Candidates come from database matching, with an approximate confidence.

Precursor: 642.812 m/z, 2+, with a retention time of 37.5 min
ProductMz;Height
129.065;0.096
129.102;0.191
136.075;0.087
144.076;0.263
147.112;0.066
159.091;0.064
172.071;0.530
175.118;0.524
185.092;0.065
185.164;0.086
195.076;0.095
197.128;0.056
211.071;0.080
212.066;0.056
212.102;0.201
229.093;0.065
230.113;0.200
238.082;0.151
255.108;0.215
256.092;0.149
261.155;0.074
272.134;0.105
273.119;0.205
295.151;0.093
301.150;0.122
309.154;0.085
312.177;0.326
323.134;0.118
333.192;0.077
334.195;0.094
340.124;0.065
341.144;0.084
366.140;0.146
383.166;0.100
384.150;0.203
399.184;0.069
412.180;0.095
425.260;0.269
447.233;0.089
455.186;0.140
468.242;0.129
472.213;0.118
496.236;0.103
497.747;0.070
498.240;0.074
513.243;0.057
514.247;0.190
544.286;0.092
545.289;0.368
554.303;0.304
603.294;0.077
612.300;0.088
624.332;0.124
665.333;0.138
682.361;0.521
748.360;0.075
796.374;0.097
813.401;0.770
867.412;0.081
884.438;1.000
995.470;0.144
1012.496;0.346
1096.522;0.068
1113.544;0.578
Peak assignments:
884.438 y7
813.401 y6
1113.544 y9
172.071 b1
175.118 y1
682.361 y5
1012.496 y8
312.177 y2
554.303 y4
425.260 y3
144.076 a1
255.108 b2-H2O
273.119 b2
384.150 b3-NH3
212.102 int. TQ-H2O
230.113 int. TQ
256.092 b2-NH3
995.470 y8-NH3
455.186 b4-NH3
665.333 y5-NH3
301.150 int. TQA
472.213 b4
383.166 b3-H2O
796.374 y6-NH3
295.151 y2-NH3
867.412 y7-NH3
498.240 y8-NH3 2+
497.747 y8-H2O 2+
1096.522 y9-NH3
Interpretation: [Carbamyl]-QTQAMQELHR, probability 99%
Molecular formula: C51H85N19O18S; Bonds covered: 9 of 9; Protein match: GTPase IMAP family member 4 (GIMAP4, Q9NUV9)

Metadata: The origin of the sample is Homo sapiens. Conditions of this sample: clinical group: histologically normal; time: adult; material: CD8+ T cells; extract: basic reversed-phase peptide fractionation; method: basic reversed-phase fractionation, LTQ Orbitrap Elite; fraction: 20. The peptides come from proteins digested with trypsin. Note that fragmentation was by HCD.